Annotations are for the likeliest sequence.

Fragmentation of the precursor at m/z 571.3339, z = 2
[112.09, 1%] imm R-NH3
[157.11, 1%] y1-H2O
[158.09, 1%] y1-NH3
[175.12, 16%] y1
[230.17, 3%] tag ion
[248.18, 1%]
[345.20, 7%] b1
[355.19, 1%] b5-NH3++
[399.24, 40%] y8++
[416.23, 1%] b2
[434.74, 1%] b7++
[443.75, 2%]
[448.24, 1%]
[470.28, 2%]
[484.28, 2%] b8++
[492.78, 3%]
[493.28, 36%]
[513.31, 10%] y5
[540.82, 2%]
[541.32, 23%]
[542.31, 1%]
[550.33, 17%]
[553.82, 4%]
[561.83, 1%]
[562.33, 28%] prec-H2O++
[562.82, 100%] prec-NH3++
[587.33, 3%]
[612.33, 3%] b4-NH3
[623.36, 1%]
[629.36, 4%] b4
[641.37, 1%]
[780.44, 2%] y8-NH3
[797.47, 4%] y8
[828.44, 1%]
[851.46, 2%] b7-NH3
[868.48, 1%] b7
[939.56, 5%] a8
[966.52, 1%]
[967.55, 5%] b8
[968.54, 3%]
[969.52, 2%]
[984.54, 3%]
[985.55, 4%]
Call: (+229.16)-DAGRPAAVR, 0.99
Explained intensity: 68%; Bonds covered: 5 of 8; Protein's organism: Chaetomium thermophilum; Neutral mass: 1140.653 Da; Order taken from the database: G3-R4, P5-A7

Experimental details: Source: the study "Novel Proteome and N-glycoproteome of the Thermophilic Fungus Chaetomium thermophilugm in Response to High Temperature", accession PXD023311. Biological source: Thermochaetoides thermophila. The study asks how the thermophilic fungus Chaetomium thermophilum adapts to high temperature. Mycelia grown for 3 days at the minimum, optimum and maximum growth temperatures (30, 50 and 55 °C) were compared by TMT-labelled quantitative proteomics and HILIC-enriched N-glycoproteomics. Sample conditions: strain: CGMCC 3.17990; material: mycelium; medium: CCM medium; time: 3 days growth; temperature: 30, 50 and 55 °C mixed in one TMT set; fraction: 3. Proteins were cut into peptides with trypsin. Fragmentation by HCD; spectra measured on Q Exactive Plus.